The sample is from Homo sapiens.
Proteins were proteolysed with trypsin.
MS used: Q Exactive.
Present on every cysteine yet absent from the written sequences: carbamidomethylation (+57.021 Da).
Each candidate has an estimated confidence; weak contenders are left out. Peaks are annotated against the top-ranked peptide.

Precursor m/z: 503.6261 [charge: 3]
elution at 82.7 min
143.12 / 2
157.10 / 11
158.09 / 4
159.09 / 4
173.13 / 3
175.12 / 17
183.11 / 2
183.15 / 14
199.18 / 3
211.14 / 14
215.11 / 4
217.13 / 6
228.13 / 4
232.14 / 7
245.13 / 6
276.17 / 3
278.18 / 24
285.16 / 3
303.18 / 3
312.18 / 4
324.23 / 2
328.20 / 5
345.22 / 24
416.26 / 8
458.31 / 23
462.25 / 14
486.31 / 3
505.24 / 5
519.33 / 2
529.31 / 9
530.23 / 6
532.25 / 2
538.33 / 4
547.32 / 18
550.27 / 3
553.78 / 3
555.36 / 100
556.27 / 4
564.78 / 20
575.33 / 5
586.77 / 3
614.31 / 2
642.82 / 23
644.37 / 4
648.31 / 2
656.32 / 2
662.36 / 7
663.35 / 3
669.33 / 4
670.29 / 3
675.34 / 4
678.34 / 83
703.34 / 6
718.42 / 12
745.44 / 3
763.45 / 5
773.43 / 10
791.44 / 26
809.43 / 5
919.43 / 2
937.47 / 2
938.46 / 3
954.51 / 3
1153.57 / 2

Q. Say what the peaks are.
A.
175.12: y1 +R
232.14: y2 +G
345.22: y3 +I
458.31: y4 +L
555.36: y5 +P
278.18: y5 2+
718.42: y6 +Y
547.32: b5
644.37: b6 +P
791.44: b7 +F
954.51: b8 +Y
158.09: y1-NH3
215.11: y2-NH3
328.20: y3-NH3
538.33: y5-NH3
529.31: b5-H2O
773.43: b7-H2O
937.47: b8-NH3
519.33: a5
763.45: a7
183.15: PL-CO internal
211.14: PL internal
217.13: PF-CO internal
245.13: PF internal
324.23: PLI internal

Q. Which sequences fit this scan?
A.
  KLFGTPFYPLIGR, very high